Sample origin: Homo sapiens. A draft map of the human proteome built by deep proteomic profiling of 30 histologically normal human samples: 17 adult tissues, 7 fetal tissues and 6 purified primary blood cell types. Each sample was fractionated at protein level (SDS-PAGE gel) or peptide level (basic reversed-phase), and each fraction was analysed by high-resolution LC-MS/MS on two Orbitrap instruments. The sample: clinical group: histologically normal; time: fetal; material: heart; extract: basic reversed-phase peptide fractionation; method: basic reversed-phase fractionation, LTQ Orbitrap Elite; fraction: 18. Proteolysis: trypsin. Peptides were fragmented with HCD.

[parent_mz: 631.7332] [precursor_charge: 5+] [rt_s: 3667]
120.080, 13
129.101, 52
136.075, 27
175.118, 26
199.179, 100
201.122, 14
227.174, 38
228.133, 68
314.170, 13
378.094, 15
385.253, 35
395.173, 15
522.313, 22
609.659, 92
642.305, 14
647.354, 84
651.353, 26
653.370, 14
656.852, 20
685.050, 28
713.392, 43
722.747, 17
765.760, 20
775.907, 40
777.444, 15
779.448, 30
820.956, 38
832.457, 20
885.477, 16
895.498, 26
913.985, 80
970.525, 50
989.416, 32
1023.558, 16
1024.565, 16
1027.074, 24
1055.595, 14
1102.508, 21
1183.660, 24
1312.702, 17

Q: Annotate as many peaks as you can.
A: y1 = 175.118 | y3 = 385.253 | y4 = 522.313 | y5 = 651.353 | y6 = 779.448 | y8 = 1055.595 | y9 = 1183.660 | y10 = 1312.702 | y10++ = 656.852 | y11++ = 713.392 | y12++ = 777.444 | y13++ = 820.956 | y14++ = 885.477 | y15++ = 913.985 | y15+++ = 609.659 | y16++ = 970.525 | y16+++ = 647.354 | y17++ = 1027.074 | y17+++ = 685.050 | y18+++ = 722.747 | y19+++ = 765.760 | b2 = 227.174 | b6 = 642.305 | b9 = 989.416 | b10 = 1102.508 | a2 = 199.179 | internal-AEL = 314.170 | internal-DDM[+15.9949] = 378.094 | Imm-Y = 136.075

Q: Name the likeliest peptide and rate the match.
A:
1. LIANDDM[+15.9949]AELLLGESKLEQYLKEHPLR - 99%

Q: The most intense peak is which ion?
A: That's a2 at m/z 199.179, in other words the first 2 residues (LI), charge 1+, minus CO.

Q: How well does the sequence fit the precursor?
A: The error is -2.7 ppm, given a calculated m/z of 631.7349.